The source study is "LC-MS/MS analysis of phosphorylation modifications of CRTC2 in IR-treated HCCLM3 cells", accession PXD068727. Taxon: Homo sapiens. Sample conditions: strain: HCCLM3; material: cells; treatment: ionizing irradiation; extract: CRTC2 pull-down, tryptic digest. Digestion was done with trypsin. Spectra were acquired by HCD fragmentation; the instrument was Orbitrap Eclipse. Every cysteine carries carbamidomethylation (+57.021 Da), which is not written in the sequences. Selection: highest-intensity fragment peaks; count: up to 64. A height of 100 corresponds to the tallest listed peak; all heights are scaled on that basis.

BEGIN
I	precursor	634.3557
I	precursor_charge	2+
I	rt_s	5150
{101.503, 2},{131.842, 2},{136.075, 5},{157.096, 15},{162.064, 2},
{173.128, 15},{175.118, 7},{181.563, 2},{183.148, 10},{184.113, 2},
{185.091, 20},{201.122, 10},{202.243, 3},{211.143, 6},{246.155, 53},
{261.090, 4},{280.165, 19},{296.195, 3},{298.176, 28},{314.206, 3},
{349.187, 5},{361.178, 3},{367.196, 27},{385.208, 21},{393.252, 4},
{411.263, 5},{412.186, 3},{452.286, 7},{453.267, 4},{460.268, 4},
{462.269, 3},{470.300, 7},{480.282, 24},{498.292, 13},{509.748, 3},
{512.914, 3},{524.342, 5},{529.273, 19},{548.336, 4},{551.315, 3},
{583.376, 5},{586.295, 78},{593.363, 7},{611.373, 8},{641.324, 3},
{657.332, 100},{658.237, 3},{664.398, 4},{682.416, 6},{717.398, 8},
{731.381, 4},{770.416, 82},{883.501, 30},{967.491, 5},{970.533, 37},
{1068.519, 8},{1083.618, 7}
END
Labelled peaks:
  175.12 y1+
  246.16 y2+
  361.18 y3+
  529.27 y5+
  586.30 y6+
  657.33 y7+
  770.42 y8+
  883.50 y9+
  970.53 y10+
  1083.62 y11+
  185.09 b2+
  298.18 b3+
  385.21 b4+
  498.29 b5+
  611.37 b6+
  682.42 b7+
  280.17 b3-H2O+
  367.20 b4-H2O+
  480.28 b5-H2O+
  593.36 b6-H2O+
  664.40 b7-H2O+
  157.10 a2+
  470.30 a5+
  173.13 int LS-CO
  183.15 int PL-CO
  201.12 int LS
  211.14 int PL
  296.20 int LSL-H2O
  314.21 int LSL
  411.26 int PLSL
  524.34 int PLSLL
Putative IDs:
  SPLSLLAGPADAR 0.99
Modifications: none | Chemical formula: C55H94N16O18 | Theoretical neutral mass: 1266.6932 Da | Precursor error: +2.9 ppm | Protein: CREB-regulated transcription coactivator 2 (CRTC2, Q53ET0) | Organism: Homo sapiens | Precursor neutral mass: 1266.697 Da | Cleavage: one end was not made by the enzyme